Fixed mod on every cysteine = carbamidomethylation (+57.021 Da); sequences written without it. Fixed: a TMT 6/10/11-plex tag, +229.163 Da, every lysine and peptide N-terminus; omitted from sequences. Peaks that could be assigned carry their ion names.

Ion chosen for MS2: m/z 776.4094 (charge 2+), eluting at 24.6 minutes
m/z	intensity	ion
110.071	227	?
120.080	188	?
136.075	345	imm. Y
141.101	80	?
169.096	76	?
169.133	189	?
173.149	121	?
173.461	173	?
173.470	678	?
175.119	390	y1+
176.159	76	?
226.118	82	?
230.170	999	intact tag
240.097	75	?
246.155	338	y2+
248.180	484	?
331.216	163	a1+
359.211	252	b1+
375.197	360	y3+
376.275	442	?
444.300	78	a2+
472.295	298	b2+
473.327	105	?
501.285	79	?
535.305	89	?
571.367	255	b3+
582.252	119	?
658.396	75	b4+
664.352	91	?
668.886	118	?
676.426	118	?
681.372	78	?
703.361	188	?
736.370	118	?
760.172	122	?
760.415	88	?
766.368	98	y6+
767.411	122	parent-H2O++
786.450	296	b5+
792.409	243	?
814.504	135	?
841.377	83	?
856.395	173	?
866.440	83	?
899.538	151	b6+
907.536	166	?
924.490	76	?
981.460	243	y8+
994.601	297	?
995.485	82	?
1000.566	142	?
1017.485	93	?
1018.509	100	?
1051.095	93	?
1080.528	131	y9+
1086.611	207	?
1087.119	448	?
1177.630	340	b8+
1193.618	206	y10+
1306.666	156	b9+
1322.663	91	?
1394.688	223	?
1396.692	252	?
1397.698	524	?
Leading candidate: ELVSQIYDEAR, probability 0.99
Mods: only the fixed ones | Elemental formula: C65[13C]4H111N16[15N]O23 | Monoisotopic mass: 1550.8143 Da | Precursor error: -6.5 ppm | Source protein: ATP-dependent RNA helicase DED1 (CTHT_0065070, G0SG53) | Location: 274-284 | Residues the ladder does not order: Y7-D8

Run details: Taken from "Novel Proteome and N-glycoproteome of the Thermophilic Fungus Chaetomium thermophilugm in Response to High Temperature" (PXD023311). This sample is of Thermochaetoides thermophila origin. Sample details: strain: CGMCC 3.17990; material: mycelium; medium: CCM medium; time: 3 days growth; temperature: 30, 50 and 55 °C mixed in one TMT set; fraction: 5. The sample was digested using trypsin. Mass spectrometer Q Exactive Plus, fragmentation HCD.